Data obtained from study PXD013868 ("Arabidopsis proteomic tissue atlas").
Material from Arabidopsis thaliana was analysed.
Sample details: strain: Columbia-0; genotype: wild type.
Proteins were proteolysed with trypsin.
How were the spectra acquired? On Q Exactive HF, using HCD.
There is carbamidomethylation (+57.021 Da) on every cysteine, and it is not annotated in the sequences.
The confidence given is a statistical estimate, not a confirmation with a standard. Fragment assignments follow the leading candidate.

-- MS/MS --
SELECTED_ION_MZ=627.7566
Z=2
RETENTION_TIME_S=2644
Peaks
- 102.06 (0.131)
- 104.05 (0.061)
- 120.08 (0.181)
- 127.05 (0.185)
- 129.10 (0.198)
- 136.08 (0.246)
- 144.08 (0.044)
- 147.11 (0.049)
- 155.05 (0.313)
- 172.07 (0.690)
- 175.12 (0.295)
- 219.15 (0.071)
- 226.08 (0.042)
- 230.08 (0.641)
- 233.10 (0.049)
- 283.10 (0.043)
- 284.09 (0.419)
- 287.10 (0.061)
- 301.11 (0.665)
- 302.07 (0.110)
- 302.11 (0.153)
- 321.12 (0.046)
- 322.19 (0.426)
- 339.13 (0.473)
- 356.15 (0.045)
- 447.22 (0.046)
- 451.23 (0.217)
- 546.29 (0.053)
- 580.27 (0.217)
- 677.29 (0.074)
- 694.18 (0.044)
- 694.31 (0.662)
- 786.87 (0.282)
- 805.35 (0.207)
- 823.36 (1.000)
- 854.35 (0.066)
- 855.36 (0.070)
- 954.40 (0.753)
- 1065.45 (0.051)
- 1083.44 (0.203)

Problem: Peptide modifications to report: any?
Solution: Modifications to report: none.

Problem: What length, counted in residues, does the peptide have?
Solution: Its length is 10 residues.

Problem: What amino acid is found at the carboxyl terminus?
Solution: Arginine [R].

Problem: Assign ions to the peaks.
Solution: {"823.36": "y6", "954.40": "y7", "172.07": "b2", "301.11": "b3", "694.31": "y5", "322.19": "y2", "284.09": "b3-NH3", "155.05": "b2-NH3", "175.12": "y1", "451.23": "y3", "580.27": "y4", "805.35": "y6-H2O", "1083.44": "y8", "120.08": "immonium F", "102.06": "immonium E", "677.29": "y5-NH3", "104.05": "immonium M", "144.08": "a2", "283.10": "b3-H2O"}

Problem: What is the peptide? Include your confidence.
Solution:
1) GNEMENEEFR (near certain)